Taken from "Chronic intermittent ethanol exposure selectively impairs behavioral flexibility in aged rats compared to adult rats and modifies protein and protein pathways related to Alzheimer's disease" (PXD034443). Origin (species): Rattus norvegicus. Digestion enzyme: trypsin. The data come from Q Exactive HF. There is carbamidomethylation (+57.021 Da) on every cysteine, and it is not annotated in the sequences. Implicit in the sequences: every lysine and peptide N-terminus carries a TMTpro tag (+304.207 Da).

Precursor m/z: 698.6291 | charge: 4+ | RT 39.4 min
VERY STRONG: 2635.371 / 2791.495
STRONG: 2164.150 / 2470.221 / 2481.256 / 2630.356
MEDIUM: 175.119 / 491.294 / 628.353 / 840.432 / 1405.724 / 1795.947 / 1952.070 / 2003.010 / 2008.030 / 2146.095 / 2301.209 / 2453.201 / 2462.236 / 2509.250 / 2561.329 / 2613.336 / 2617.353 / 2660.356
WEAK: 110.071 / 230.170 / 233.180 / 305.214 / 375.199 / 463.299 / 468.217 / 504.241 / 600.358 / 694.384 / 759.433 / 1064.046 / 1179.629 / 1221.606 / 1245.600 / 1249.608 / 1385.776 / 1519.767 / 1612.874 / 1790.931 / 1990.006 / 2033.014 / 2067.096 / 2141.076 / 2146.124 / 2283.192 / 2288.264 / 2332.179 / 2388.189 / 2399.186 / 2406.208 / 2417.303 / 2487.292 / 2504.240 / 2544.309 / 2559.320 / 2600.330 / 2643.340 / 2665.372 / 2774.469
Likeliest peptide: WHPDKNPENKEEAER, 0.99
Mods: only the fixed ones; Molecular formula: C104[13C]21H194N28[15N]6O37; Error: +0.1 ppm; Bonds covered: 10 of 14
Fragment annotation: precursor 2791.495, y13 2164.150, b2 628.353, y11 1952.070, y14 2301.209, y9 1405.724, b1 491.294, y1 175.119, b4 840.432, a2 600.358, y7 1179.629, Imm-H 110.071, y3 375.199, y4 504.241, y10 1519.767, a1 463.299, b8 1612.874, tag ion 305.214, b12 2417.303, y14-H2O 2283.192, y12 2067.096, b11 2288.264, internal PDKN 759.433, y13-H2O 2146.124